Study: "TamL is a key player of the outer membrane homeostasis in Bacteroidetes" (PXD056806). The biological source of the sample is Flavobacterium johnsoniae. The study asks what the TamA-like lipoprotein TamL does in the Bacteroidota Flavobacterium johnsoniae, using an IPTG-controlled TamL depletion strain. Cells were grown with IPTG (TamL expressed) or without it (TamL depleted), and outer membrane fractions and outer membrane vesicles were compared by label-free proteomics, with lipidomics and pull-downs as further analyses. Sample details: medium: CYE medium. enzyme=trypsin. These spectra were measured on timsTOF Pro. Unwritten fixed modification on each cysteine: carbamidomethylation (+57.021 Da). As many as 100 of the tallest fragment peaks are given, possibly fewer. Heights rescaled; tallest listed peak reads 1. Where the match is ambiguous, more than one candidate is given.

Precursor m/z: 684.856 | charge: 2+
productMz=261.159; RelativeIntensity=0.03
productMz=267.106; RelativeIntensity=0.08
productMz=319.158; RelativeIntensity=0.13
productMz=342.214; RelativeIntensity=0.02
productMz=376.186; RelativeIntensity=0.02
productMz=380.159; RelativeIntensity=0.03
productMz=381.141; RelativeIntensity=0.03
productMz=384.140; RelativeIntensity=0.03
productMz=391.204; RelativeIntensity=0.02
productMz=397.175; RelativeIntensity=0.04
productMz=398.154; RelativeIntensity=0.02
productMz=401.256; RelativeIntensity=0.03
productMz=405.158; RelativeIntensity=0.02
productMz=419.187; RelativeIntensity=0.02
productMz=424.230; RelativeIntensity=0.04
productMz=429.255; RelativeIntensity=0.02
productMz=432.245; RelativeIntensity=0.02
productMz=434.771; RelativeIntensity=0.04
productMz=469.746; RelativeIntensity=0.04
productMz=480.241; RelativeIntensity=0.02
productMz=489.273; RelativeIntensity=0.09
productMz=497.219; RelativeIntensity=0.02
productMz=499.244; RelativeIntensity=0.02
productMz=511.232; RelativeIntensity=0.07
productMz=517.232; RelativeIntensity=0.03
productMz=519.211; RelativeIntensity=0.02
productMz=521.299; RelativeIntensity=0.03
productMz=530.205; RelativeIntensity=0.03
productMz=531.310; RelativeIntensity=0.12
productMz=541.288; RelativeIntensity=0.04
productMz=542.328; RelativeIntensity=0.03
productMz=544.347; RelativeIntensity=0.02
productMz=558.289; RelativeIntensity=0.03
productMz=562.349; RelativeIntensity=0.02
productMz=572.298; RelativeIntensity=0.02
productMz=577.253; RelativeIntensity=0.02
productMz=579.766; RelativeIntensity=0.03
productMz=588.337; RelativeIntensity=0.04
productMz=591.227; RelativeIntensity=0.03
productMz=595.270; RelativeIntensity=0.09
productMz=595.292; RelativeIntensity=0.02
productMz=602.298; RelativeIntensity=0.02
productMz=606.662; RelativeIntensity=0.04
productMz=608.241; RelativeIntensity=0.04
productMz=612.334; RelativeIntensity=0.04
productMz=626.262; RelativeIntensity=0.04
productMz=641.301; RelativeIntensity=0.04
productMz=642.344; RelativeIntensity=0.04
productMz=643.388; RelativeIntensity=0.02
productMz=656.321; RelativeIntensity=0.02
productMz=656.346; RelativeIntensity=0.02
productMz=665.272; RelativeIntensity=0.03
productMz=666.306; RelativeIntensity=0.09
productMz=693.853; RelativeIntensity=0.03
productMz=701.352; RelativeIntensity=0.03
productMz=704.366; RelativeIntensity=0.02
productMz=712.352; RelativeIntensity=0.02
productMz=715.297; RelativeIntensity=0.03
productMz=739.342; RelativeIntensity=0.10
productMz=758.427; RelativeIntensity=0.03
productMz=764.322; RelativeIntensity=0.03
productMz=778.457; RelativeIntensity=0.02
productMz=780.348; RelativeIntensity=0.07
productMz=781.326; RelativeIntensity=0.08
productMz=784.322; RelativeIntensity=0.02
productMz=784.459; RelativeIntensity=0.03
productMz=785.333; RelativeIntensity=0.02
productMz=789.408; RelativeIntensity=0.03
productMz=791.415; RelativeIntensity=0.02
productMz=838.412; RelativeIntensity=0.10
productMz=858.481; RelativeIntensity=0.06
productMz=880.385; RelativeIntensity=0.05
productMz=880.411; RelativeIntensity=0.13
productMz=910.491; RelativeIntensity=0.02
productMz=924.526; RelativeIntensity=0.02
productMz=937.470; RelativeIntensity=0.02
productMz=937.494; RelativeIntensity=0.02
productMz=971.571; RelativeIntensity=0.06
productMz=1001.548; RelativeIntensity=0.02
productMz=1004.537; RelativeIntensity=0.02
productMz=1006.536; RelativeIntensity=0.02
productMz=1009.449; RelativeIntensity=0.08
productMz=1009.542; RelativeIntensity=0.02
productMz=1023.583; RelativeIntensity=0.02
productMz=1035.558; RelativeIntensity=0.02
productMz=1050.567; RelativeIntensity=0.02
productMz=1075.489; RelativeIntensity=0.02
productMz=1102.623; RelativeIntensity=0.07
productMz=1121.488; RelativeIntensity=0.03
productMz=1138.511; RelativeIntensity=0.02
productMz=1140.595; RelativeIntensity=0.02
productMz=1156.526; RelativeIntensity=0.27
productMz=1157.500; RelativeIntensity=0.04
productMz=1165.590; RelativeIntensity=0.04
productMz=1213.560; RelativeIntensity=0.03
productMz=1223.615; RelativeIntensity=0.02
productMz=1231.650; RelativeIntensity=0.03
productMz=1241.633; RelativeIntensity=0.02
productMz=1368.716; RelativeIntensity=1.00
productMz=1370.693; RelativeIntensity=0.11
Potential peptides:
#1 HEMLDLVVIDGK (90%)
Bonds covered: 10 of 11
Peak annotations: 319.158 [y3 +DGK], 432.245 [y4 +I], 531.310 [y5 +V], 858.481 [y8 +DLV], 971.571 [y9 +L], 1102.623 [y10 +M], 1231.650 [y11 +E], 267.106 [b2 +HE], 398.154 [b3 +M], 511.232 [b4 +L], 626.262 [b5 +D], 739.342 [b6 +L], 838.412 [b7 +V], 937.470 [b8 +V], 1050.567 [b9 +I], 1165.590 [b10 +D], 608.241 [b5-H2O], 1368.716 [precursor]
Likely interfering peptide: VLFEVDANGEFK (2+, m/z 684.35): 480.241 [y4], 489.273 [b4], 588.337 [b5], 780.348 [y7]